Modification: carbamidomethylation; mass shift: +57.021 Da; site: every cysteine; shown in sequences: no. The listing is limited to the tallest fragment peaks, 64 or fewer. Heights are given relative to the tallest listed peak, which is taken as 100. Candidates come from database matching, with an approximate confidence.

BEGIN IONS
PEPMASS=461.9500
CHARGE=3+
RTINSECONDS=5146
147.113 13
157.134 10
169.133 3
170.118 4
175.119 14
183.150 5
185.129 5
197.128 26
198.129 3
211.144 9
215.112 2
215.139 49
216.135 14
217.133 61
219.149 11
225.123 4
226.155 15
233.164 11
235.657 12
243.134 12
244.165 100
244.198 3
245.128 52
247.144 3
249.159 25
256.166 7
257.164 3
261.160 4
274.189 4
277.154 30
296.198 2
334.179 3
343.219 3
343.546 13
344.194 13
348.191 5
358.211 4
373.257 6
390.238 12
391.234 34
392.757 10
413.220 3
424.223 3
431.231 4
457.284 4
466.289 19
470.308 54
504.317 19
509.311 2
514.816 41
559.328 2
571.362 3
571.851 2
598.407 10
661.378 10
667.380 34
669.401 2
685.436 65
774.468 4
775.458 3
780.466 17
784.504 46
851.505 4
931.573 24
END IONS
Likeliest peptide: EILPFVSKPVVR
Match confidence: 0.99
Other contenders: none close
Modifications: none
Monoisotopic mass: 1382.8286 Da
Mass error: -0.3 ppm
Intensity explained: 43%
Taxon: Cupriavidus metallidurans
Order not fixed by the main ion series: E1-I2
Ions assigned: 175.119 (y1) | 215.139 (a2) | 225.123 (b2-H2O) | 235.657 (y4++) | 243.134 (b2) | 257.164 (y2-NH3) | 274.189 (y2) | 296.198 (int(PVV)) | 334.179 (int(FVS)) | 343.219 (y6++) | 343.546 (y9+++) | 344.194 (int(PFV)) | 358.211 (int(LPF)) | 373.257 (y3) | 392.757 (y7++) | 431.231 (int(PFVS)) | 457.284 (y8-H2O++) | 466.289 (y8++) | 470.308 (y4) | 514.816 (y9++) | 559.328 (int(PFVSK)) | 571.362 (y10++) | 598.407 (y5) | 685.436 (y6) | 784.504 (y7) | 931.573 (y8)
Further peaks fit a co-eluting peptide: AALYLFPK, charge 2, m/z 461.77; its peaks: 147.113 (y1) | 244.165 (y2) | 256.166 (b3) | 391.234 (y3) | 504.317 (y4) | 667.380 (y5) | 780.466 (y6) | 851.505 (y7)

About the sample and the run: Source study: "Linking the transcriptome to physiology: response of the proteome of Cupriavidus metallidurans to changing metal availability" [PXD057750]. Sample source (organism): Cupriavidus metallidurans CH34. Sample details: medium: Tris-buffered mineral salt medium with sodium gluconate. The sample was digested using trypsin. Instrument: Orbitrap Exploris 480, HCD.